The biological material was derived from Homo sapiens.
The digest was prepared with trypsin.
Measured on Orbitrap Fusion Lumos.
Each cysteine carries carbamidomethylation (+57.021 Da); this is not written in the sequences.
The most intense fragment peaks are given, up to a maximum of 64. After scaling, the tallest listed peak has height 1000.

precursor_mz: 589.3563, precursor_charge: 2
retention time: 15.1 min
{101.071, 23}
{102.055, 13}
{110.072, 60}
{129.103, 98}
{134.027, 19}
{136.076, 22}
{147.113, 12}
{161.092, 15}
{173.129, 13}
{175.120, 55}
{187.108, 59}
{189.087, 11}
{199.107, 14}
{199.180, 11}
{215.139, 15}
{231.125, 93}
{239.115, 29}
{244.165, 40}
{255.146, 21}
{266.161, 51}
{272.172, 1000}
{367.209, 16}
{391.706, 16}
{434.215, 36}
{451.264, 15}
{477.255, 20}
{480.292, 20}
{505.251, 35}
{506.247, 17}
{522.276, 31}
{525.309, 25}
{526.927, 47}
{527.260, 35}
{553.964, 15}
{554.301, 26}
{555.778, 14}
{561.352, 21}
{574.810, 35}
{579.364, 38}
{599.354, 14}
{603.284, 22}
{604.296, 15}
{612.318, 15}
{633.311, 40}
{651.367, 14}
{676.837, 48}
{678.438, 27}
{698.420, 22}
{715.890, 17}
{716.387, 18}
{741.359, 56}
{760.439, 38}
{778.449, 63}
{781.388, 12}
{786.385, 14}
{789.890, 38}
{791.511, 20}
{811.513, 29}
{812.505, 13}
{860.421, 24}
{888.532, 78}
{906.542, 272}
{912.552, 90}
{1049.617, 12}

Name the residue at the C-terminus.
Arginine (R).

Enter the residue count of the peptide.
It contains 10 residues.

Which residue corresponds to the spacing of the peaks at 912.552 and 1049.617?
The gap comes to 137.065. The residue that fits is histidine (H), residue mass 137.059.

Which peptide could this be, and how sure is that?
1. KHTLVVLDPR (99%)

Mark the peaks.
Imm-H at 110.072 | y1 at 175.120 | internal TL at 215.139 | internal HT at 239.115 | y2-NH3 at 255.146 | b2 at 266.161 | y2 at 272.172 | b3 at 367.209 | internal HTLV at 451.264 | b4 at 480.292 | y9(2+) at 525.309 | b5-H2O at 561.352 | b5 at 579.364 | y5 at 599.354 | b6 at 678.438 | y6 at 698.420 | b7 at 791.511 | y7 at 811.513 | b8-H2O at 888.532 | b8 at 906.542 | y8 at 912.552 | y9 at 1049.617

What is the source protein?
Protein-glutamine gamma-glutamyltransferase 4 (TGM4, P49221), residues 72 to 81.